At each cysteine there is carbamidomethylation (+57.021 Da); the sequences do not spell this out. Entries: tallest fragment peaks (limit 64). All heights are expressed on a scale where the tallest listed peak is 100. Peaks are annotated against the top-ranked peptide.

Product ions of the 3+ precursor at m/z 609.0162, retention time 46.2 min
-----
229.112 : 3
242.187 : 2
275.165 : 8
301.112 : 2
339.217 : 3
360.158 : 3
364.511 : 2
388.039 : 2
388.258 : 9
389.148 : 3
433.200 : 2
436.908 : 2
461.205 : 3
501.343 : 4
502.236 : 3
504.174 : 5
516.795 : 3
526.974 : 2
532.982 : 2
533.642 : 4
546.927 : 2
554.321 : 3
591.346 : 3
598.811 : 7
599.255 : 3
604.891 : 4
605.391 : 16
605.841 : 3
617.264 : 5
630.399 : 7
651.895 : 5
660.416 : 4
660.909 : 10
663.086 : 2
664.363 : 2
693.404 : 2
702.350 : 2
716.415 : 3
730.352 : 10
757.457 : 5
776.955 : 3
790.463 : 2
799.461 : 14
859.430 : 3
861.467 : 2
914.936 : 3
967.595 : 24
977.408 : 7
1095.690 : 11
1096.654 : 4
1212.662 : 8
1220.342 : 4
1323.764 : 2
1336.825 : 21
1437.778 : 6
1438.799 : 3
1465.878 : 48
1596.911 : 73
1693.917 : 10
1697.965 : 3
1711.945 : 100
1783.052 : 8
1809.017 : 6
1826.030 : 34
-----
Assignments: 242.19 is LK internal | 360.16 is b3 | 388.26 is y3 | 389.15 is MEQ internal | 501.34 is y4 | 502.24 is MEQL internal | 504.17 is DMEQ internal | 598.81 is b10++ | 599.26 is b5-H2O | 604.89 is y10++ | 617.26 is b5 | 660.42 is y11-NH3++ | 702.35 is a6 | 730.35 is b6 | 757.46 is y6 | 790.46 is y13-NH3++ | 967.60 is y8 | 1095.69 is y9 | 1336.83 is y11 | 1437.78 is b12 | 1465.88 is y12 | 1596.91 is y13 | 1693.92 is y14-H2O | 1711.95 is y14
Peptide matches:
1. IDMEQLKPLQQLIKQ, probability 0.99
PTMs: none; Chemical formula: C81H141N21O24S; Error: +4.9 ppm; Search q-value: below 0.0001; From protein: DUF4252 domain-containing protein (SAMN05444388_10378, A0A1M5KH81); Species: Flavobacterium johnsoniae; Neutral mass: 1824.027 Da

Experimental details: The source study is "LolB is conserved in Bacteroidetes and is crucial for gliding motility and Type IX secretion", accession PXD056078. Sample species: Flavobacterium johnsoniae. The proteins were cleaved with trypsin. The experiment used timsTOF Pro as its mass spectrometer.